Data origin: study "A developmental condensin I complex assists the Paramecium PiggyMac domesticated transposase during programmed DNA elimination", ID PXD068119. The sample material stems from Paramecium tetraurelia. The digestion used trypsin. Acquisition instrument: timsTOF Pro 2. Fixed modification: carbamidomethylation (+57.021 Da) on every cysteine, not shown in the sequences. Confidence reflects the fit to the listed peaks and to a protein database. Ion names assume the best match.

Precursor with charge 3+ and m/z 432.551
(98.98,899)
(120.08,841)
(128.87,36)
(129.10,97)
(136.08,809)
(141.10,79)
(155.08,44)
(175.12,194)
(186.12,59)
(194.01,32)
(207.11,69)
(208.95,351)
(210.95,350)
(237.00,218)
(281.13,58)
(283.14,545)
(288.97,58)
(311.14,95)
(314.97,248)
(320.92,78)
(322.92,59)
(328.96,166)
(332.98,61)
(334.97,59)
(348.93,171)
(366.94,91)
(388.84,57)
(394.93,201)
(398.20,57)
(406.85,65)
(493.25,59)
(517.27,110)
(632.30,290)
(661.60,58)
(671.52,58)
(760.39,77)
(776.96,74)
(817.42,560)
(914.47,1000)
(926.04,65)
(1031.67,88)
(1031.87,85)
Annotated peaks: 120.08: imm. F | 136.08: imm. Y | 155.08: PG internal | 175.12: y1+ | 186.12: GK internal | 283.14: a2+ | 311.14: b2+ | 398.20: PGKD internal | 493.25: y9++ | 517.27: y4+ | 632.30: y5+ | 760.39: y6+ | 817.42: y7+ | 914.47: y8+
Plausible peptides:
1. FYAPGKDNVER | 0.99
Bonds covered: 7 of 10
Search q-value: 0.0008
Observed mass: 1294.631 Da